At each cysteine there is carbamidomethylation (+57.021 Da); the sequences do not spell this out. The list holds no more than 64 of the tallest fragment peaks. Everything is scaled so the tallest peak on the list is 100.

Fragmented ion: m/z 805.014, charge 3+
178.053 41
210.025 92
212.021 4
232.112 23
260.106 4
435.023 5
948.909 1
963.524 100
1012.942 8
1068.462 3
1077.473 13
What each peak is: 948.909 = y(16) 2+ | 1012.942 = y(18) 2+ | 1077.473 = y(19) 2+ | 260.106 = b(2) | 1068.462 = y(19)-H2O 2+ | 232.112 = a(2)
Candidates:
1. CVEGADQSTYSHAHNFTFEGR - 60%

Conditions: The sample was prepared from Pseudomonas putida KT2440. The sample: strain: PaW85 (KT2440 isogenic); material: whole cells; genotype: truA deletion; medium: M9 glucose + casamino acids; time: mid-log phase. The enzyme used for digestion was trypsin. The data come from LTQ Orbitrap XL.